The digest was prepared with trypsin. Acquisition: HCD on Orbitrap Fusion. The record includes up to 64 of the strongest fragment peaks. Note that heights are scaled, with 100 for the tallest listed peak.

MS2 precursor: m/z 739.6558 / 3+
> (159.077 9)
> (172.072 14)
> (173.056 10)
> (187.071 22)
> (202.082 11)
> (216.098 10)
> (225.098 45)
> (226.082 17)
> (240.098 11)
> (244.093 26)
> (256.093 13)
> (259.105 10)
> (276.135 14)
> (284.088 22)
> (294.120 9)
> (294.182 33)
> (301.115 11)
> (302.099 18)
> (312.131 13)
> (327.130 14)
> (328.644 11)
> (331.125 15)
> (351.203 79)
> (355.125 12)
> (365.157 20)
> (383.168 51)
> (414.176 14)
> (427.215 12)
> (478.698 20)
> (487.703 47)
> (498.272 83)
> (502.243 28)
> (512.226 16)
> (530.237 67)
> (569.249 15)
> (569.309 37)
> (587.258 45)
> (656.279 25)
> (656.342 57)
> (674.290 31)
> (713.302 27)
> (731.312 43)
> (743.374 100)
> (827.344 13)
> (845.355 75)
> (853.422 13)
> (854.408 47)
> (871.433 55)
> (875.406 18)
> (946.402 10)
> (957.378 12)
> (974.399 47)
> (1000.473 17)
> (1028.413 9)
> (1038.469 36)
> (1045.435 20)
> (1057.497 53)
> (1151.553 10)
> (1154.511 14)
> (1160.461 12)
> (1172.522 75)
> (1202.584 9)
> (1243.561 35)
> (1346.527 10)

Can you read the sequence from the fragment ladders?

For the precursor at m/z 739.6558 in charge state 3+, the neutral mass is 2215.946 Da.

y ladder as read from the C-terminus, with water plus a proton (19.018) as the base:
y2 294.182: +275.164 = a gap consistent with F + K
y3 351.203: +57.021 = G
y4 498.272: +147.069 = F
y5 569.309: +71.037 = A
y6 656.342: +87.033 = S
y7 743.374: +87.032 = S
y8 871.433: +128.059 = Q
y9 1000.473: +129.040 = E
y10 1057.497: +57.024 = G
y11 1172.522: +115.025 = perhaps D
y12 1243.561: +71.039 = A
From the last y ion to the intact peptide (MH+): 973.39 = a gap, left open

b series, read from the N-terminus, starting from a proton (1.007):
b2 225.098: +224.091 = a gap consistent with H + S
b3 312.131: +87.033 = S
b4 383.168: +71.037 = A
b5 530.237: +147.069 = F
b6 587.258: +57.021 = G
b7 674.290: +87.032 = S
b8 731.312: +57.022 = G
b9 845.355: +114.043 = N
b10 974.399: +129.044 = E
b11 1045.435: +71.036 = A
b12 1160.461: +115.026 = perhaps D
b? 1346.527: +186.066 = a gap consistent with W, or A + D, or E + G

What the steps support is <224.091>SAFGSGNEA<115.026>GEQSSAFG<275.164>; they leave the rest open.

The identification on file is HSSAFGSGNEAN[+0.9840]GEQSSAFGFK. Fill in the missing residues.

224.091: HS, 224.091 by calculation
115.026: N[+0.9840], 115.027 by calculation
275.164: FK, 275.163 by calculation
Peptide mass: 2215.941 Da (calculated).

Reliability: confident, 99%
Explained peaks: 159.077 int SA; 172.072 int GN; 173.056 int N[+0.9840]G; 187.071 int AN[+0.9840]; 202.082 int GSG; 216.098 int QS; 225.098 b2; 226.082 int NE-H2O; 244.093 int NE; 259.105 int SGN; 276.135 int AFG; 284.088 int N[+0.9840]GE-H2O; 294.120 b3-H2O; 294.182 y2; 301.115 int GNE; 302.099 int N[+0.9840]GE; 312.131 b3; 328.644 b7-H2O^2; 351.203 y3; 365.157 b4-H2O; 383.168 b4; 414.176 b9-H2O^2; 427.215 y8-H2O^2; 478.698 b10-H2O^2; 487.703 b10^2; 498.272 y4; 502.243 a5; 512.226 b5-H2O; 530.237 b5; 569.249 b6-H2O; 569.309 y5; 587.258 b6; 656.279 b7-H2O; 656.342 y6; 674.290 b7; 713.302 b8-H2O; 731.312 b8; 743.374 y7; 827.344 b9-H2O; 845.355 b9; 853.422 y8-H2O; 854.408 y8-NH3; 871.433 y8; 946.402 a10; 957.378 b10-NH3; 974.399 b10; 1000.473 y9; 1028.413 b11-NH3; 1045.435 b11; 1057.497 y10; 1154.511 y11-H2O; 1160.461 b12; 1172.522 y11; 1243.561 y12; 1346.527 b14